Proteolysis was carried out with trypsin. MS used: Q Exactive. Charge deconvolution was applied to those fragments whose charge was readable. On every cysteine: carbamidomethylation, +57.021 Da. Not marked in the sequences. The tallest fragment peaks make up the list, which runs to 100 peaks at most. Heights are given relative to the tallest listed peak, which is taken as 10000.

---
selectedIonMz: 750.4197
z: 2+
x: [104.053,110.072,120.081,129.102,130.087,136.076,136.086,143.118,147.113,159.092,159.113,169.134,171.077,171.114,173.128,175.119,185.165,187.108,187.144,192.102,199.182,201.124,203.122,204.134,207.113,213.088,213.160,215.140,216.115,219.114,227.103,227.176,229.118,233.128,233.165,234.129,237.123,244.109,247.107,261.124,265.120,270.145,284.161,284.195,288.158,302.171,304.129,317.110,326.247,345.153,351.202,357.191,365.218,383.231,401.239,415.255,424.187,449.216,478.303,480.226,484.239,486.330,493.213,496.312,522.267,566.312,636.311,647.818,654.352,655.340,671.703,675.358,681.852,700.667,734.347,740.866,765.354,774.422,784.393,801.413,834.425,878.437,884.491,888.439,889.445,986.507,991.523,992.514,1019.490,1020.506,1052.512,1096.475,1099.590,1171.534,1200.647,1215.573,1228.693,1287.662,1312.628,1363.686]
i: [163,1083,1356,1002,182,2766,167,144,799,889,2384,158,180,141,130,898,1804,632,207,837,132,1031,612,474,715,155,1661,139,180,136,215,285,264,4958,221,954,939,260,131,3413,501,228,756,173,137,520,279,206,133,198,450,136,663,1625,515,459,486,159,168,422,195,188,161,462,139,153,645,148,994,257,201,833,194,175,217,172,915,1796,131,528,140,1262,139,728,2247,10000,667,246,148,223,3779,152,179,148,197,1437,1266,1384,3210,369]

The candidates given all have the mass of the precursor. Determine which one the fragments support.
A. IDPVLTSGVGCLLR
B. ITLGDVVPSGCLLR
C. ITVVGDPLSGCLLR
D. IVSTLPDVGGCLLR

D, i.e. IVSTLPDVGGCLLR. Matched ions (b and y): 3 for A, 2 for B, 2 for C and 10 for D.

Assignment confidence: 99%
Fragment ions:
ion	m/z
y1	175.12
y6	675.36
y7	774.42
y8	889.45
y9	986.51
y10	1099.59
y11	1200.65
y12	1287.66
b2	213.16
b4	401.24
b4-H2O	383.23
b5-H2O	496.31
a2	185.17
internal-STL-H2O	284.16
internal-STL	302.17